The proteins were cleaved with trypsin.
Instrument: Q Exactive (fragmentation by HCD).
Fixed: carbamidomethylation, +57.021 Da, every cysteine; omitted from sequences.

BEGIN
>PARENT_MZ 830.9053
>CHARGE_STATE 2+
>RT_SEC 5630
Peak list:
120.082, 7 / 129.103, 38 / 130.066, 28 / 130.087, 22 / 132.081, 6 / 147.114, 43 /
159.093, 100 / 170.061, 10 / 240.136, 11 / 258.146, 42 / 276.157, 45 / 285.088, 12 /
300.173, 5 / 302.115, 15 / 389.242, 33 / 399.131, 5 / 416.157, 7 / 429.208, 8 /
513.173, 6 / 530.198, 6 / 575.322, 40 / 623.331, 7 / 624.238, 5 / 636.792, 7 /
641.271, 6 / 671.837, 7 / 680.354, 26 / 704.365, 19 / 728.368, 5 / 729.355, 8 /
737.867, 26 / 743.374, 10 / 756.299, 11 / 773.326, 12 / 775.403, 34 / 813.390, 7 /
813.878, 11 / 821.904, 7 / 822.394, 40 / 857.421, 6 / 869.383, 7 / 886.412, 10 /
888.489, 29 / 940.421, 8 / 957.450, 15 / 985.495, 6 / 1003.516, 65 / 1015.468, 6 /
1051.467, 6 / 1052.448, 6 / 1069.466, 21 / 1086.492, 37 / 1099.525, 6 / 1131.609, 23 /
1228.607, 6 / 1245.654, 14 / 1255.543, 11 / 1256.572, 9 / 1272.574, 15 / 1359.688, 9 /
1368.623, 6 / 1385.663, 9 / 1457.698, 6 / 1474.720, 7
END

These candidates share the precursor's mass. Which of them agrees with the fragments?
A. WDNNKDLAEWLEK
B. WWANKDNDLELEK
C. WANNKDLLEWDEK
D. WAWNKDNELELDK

It's A: WDNNKDLAEWLEK. Matches among the b and y ions: 25 for A, 8 for B, 5 for C and 3 for D.

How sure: firm
Assignments: 129.103 y1-H2O, 130.087 y1-NH3, 147.114 y1, 159.093 imm W, 258.146 y2-H2O, 276.157 y2, 300.173 int. WL, 302.115 b2, 389.242 y3, 399.131 b3-NH3, 416.157 b3, 513.173 b4-NH3, 530.198 b4, 575.322 y4, 623.331 y10++, 636.792 b10++, 641.271 b5-NH3, 671.837 y11-NH3++, 680.354 y11++, 704.365 y5, 729.355 y12-NH3++, 737.867 y12++, 756.299 b6-NH3, 773.326 b6, 775.403 y6, 821.904 precursor-H2O++, 822.394 precursor-NH3++, 869.383 b7-NH3, 886.412 b7, 888.489 y7, 940.421 b8-NH3, 957.450 b8, 985.495 y8-H2O, 1003.516 y8, 1069.466 b9-NH3, 1086.492 b9, 1131.609 y9, 1245.654 y10, 1255.543 b10-NH3, 1272.574 b10, 1359.688 y11, 1368.623 b11-NH3, 1385.663 b11, 1457.698 y12-NH3, 1474.720 y12